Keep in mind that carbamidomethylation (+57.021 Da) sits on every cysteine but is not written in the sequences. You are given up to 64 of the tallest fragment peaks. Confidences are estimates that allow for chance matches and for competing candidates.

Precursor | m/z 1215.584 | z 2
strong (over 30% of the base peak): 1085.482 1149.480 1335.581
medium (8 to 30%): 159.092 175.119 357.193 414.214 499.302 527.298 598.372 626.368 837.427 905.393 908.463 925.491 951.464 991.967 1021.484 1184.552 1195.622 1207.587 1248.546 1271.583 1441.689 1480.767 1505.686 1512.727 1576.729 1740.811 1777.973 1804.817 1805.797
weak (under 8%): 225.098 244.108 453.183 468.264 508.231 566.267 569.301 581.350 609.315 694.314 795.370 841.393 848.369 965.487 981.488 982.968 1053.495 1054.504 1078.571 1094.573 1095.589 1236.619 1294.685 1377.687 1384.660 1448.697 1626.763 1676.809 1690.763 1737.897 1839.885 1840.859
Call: GLWGLVNNAGISVPM[+15.9949]GPNEWM[+15.9949]R, very strong, 99%
Modifications: oxidation on M15 and oxidation on M21
Chemical formula: C107H164N30O31S2
Intensity explained: 71%
Backbone bonds with an ion: 14 of 21
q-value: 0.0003
Source protein: Retinol dehydrogenase 7 (Rdh7, P55006)
Organism: Rattus norvegicus
Precursor neutral mass: 2429.153 Da
Annotation:
- 1149.480: y9+
- 1085.482: y9-CH4SO+
- 1335.581: y11+
- 1271.583: y11-CH4SO+
- 414.214: b4+
- 1441.689: y13-CH4SO+
- 1505.686: y13+
- 527.298: b5+
- 1740.811: y16-CH4SO+
- 908.463: b9-NH3+
- 1804.817: y16+
- 159.092: immonium W
- 499.302: a5+
- 626.368: b6+
- 1512.727: y14-CH4SO+
- 925.491: b9+
- 837.427: b8-NH3+
- 905.393: y7+
- 1184.552: y10-CH4SO+
- 1248.546: y10+
- 1576.729: y14+
- 357.193: b3+
- 175.119: y1+
- 598.372: a6+
- 1626.763: y15-CH4SO+
- 1839.885: y17-CH4SO+
- 965.487: b10-NH3+
- 1078.571: b11-NH3+
- 244.108: int. WG
- 508.231: y3+
- 1095.589: b11+
- 1690.763: y15+
- 841.393: y7-CH4SO+
- 1384.660: y12-CH4SO+
- 848.369: y6+

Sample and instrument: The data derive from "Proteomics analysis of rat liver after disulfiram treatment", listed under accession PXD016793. Material from Rattus norvegicus was analysed. The peptides result from digestion with trypsin. Run on Q Exactive, fragmented with HCD.